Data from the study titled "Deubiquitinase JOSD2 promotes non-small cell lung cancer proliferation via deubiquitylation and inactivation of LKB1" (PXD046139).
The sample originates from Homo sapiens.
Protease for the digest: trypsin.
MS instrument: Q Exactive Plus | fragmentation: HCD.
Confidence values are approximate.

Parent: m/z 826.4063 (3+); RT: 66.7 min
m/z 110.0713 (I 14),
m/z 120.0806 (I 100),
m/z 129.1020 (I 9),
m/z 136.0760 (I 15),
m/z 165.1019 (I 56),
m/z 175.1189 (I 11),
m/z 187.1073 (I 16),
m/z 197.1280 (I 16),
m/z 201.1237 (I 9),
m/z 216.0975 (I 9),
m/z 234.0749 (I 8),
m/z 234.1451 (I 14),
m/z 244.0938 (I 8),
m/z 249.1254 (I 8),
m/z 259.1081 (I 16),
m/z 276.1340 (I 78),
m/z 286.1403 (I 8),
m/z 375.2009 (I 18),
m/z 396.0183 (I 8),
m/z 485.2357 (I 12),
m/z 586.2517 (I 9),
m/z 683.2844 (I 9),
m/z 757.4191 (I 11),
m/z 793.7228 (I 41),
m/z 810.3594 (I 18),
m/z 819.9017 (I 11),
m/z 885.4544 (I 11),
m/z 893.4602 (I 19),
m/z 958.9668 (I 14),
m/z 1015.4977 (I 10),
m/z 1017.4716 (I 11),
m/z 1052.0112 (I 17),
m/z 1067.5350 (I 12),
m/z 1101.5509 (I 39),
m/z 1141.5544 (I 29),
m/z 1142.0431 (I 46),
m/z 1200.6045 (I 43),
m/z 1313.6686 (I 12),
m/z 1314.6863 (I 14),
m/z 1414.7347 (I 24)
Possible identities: {"FQVADMEELTIWEQHTATLSK": "good"}
PTMs: none
Theoretical neutral mass: 2476.1944 Da
Share of listed intensity explained: 53%
Residues whose order the peaks leave open: F1-Q2, A4-D5, E7-L9, W12-Q14, H15-L19, S20-K21
Annotation:
m/z 110.0713 (I 14) = imm(H),
m/z 120.0806 (I 100) = imm(F),
m/z 129.1020 (I 9) = y1-H2O,
m/z 136.0760 (I 15) = none,
m/z 165.1019 (I 56) = none,
m/z 175.1189 (I 11) = none,
m/z 187.1073 (I 16) = none,
m/z 197.1280 (I 16) = none,
m/z 201.1237 (I 9) = LS internal,
m/z 216.0975 (I 9) = none,
m/z 234.0749 (I 8) = none,
m/z 234.1451 (I 14) = y2,
m/z 244.0938 (I 8) = none,
m/z 249.1254 (I 8) = none,
m/z 259.1081 (I 16) = b2-NH3,
m/z 276.1340 (I 78) = b2,
m/z 286.1403 (I 8) = VAD internal,
m/z 375.2009 (I 18) = b3,
m/z 396.0183 (I 8) = none,
m/z 485.2357 (I 12) = none,
m/z 586.2517 (I 9) = none,
m/z 683.2844 (I 9) = none,
m/z 757.4191 (I 11) = y7,
m/z 793.7228 (I 41) = none,
m/z 810.3594 (I 18) = none,
m/z 819.9017 (I 11) = none,
m/z 885.4544 (I 11) = none,
m/z 893.4602 (I 19) = y15(2+),
m/z 958.9668 (I 14) = y16(2+),
m/z 1015.4977 (I 10) = none,
m/z 1017.4716 (I 11) = none,
m/z 1052.0112 (I 17) = y18(2+),
m/z 1067.5350 (I 12) = none,
m/z 1101.5509 (I 39) = y19(2+),
m/z 1141.5544 (I 29) = none,
m/z 1142.0431 (I 46) = none,
m/z 1200.6045 (I 43) = y10,
m/z 1313.6686 (I 12) = y11,
m/z 1314.6863 (I 14) = none,
m/z 1414.7347 (I 24) = y12